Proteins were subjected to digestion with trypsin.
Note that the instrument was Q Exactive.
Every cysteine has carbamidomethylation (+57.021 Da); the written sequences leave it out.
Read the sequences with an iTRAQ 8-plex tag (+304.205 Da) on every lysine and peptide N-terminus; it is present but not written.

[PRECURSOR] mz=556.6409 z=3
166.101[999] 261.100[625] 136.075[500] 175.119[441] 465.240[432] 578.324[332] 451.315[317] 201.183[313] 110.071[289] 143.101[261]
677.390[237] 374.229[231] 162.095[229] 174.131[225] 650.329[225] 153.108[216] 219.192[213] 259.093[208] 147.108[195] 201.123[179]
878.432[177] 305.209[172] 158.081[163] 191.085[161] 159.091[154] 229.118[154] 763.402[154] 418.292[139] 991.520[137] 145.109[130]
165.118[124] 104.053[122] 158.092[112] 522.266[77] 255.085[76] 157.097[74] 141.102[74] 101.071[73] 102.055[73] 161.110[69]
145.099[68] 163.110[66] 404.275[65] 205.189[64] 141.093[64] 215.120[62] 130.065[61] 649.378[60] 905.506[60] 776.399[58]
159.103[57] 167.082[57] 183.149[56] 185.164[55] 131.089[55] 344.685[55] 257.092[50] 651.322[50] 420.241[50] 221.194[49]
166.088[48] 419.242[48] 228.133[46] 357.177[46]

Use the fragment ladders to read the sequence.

With m/z 556.6409 and charge 3+, the precursor has a neutral mass of 1666.901 Da.

Reading the y ions from the C-terminus, with water plus a proton (19.018) as the start:
y1 175.119: +156.101 = R
y 522.266: +347.147 = residues not identified by this step
y 650.329: +128.063 = Q
y 763.402: +113.073 = L/I
y 878.432: +115.030 = D
y 991.520: +113.088 = L/I
From the last y ion to the intact peptide (MH+): 676.39 = residues not identified by this step

b series (read from the N-terminus; start 1.007, a proton):
b1 465.240: +464.233 = C(+57.02) with the terminal +304.21
b2 578.324: +113.084 = L/I
b3 677.390: +99.066 = V
b5 905.506: +228.116 = a gap (could be D + L/I, or E + V, in either order)

That gives CLVLDLQ[347.147 Da]R; these steps do not settle the rest. L stands for leucine or isoleucine, which have the same mass.

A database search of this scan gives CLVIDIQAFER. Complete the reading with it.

The gap of 347.147 is AFE, calculated 347.148.
Its calculated mass is 1666.902 Da, and the precursor gives 1666.901.

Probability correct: 99%
Labelled peaks:
175.12  y(1)
465.24  b(1)
578.32  b(2)
677.39  b(3)
650.33  y(5)
878.43  y(7)
305.21  whole tag
763.40  y(6)
991.52  y(8)
158.09  y(1)-NH3
522.27  y(4)
101.07  immonium Q
102.06  immonium E
905.51  b(5)
357.18  int DIQ